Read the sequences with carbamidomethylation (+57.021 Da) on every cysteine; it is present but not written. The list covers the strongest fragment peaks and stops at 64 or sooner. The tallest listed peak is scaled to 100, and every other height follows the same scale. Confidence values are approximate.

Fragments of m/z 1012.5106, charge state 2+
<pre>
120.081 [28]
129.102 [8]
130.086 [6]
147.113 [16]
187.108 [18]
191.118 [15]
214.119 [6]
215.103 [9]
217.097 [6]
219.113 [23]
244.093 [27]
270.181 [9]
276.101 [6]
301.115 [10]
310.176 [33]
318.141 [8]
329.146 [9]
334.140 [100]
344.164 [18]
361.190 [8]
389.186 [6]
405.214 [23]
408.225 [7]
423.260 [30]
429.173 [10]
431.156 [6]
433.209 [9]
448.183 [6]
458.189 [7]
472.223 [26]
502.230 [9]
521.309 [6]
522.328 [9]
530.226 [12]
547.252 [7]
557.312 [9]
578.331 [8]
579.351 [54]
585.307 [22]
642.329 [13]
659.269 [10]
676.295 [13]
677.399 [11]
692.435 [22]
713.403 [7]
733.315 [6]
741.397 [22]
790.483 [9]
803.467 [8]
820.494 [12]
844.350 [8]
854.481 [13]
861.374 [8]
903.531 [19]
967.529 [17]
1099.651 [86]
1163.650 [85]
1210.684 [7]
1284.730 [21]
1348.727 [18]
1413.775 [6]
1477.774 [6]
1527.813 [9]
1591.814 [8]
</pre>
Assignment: FADVNEGQPVM(ox)QIGVLYK
Confidence in the match: 0.99
Modified residues: oxidation on M11 | Theoretical neutral mass: 2023.0085 Da | Error: -0.9 ppm | Matched intensity: 87% | Bonds covered: 15 of 17 | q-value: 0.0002 | Neutral mass: 2023.007 Da | Order taken from the database: F1-A2, P9-V10
Fragment ions: 120.081 (Imm-F); 129.102 (y1-H2O); 130.086 (y1-NH3); 147.113 (y1); 187.108 (internal DV-CO); 191.118 (a2); 214.119 (internal VN); 215.103 (internal DV); 219.113 (b2); 244.093 (internal NE); 270.181 (internal IGV); 276.101 (internal M(ox)Q); 301.115 (internal NEG); 310.176 (y2); 329.146 (internal DVN); 334.140 (b3); 344.164 (internal PVM(ox)); 389.186 (internal M(ox)QI); 405.214 (a4); 423.260 (y3); 429.173 (internal NEGQ); 433.209 (b4); 458.189 (internal DVNE); 472.223 (internal QPVM(ox)); 522.328 (y4); 530.226 (b5-NH3); 547.252 (b5); 579.351 (y5); 585.307 (internal PVM(ox)QI); 642.329 (internal PVM(ox)QIG); 659.269 (b6-NH3); 676.295 (b6); 692.435 (y6); 733.315 (b7); 803.467 (y7-NH3); 820.494 (y7); 844.350 (b8-NH3); 861.374 (b8); 903.531 (y8-CH4SO); 967.529 (y8); 1099.651 (y10-CH4SO); 1163.650 (y10); 1284.730 (y12-CH4SO); 1348.727 (y12); 1413.775 (y13-CH4SO); 1477.774 (y13); 1527.813 (y14-CH4SO); 1591.814 (y14)

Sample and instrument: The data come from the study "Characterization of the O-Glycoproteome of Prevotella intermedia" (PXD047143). The sample is from Prevotella intermedia ATCC 25611 = DSM 20706. Protease for the digest: trypsin. The mass spectrometer used for acquisition was Orbitrap Fusion Lumos.